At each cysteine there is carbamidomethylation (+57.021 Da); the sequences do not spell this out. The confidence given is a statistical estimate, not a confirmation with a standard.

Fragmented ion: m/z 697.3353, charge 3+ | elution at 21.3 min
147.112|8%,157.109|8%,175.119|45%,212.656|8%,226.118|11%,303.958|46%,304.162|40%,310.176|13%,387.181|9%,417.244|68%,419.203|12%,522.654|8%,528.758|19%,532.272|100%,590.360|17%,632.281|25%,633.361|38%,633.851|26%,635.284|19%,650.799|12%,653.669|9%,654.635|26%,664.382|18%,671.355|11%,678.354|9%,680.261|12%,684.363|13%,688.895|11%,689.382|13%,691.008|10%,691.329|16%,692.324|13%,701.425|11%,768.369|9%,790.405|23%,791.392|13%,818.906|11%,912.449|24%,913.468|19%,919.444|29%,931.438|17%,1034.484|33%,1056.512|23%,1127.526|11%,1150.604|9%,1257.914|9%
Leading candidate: RFDSELSQAHEETQREK (0.90)
Modified residues: none
Monoisotopic mass: 2088.9825 Da
Error: +0.8 ppm
Bond coverage: 7 of 16
Organism: Mus musculus
Precursor neutral mass: 2088.984 Da
Fragment matches: {"y1": 147.112, "b3": 419.203, "y8++": 528.758, "b5": 635.284, "b11++": 650.799, "prec-H2O+++": 691.329, "y6": 790.405, "y7": 919.444, "b9": 1034.484, "y8": 1056.512, "y9": 1127.526}

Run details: Species sampled: Mus musculus. The proteins were cleaved with trypsin. Spectra were recorded on Q Exactive HF using HCD fragmentation.